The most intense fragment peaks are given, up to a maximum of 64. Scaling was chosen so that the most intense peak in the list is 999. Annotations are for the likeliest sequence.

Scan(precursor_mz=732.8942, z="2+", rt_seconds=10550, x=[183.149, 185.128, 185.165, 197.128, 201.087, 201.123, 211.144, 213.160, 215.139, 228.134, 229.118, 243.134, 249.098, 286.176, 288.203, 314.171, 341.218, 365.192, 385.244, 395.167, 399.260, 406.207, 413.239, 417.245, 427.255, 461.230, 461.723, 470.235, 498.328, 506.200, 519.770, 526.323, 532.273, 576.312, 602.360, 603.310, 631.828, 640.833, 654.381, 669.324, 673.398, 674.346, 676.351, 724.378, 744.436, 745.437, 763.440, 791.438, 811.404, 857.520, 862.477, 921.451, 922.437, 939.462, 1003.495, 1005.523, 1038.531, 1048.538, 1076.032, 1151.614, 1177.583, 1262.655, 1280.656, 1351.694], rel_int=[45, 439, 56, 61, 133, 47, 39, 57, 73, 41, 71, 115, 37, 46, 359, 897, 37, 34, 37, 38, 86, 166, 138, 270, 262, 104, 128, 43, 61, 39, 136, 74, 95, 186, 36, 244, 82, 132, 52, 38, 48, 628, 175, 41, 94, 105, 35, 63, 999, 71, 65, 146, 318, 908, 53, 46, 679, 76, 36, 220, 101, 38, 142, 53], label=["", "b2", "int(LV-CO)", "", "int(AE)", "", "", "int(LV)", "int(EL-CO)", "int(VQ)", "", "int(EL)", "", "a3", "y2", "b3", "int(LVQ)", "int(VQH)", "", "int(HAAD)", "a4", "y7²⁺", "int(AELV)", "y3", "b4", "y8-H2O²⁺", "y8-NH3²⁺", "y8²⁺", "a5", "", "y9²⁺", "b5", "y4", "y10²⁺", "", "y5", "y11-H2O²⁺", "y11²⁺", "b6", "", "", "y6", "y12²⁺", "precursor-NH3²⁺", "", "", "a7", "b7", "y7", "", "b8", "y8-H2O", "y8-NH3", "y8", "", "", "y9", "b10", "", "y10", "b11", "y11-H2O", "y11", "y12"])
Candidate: IAELVQHAADELR, probability 99%
Modifications: none
Formula: C63H105N19O21
Calculated mass: 1463.7732 Da
Intensity explained: 91%
Backbone bonds with an ion: 11 of 12
Protein: Ferritin/DPS domain-containing protein (CT1328, Q8KCT3)
Residues: 50-62
Observed mass: 1463.774 Da
Cleavage: one end was not made by the enzyme
Residues whose order the peaks leave open: L12-R13

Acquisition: The sample originates from Chlorobaculum tepidum TLS. Protein digestion was performed with trypsin. Fragmentation used: HCD.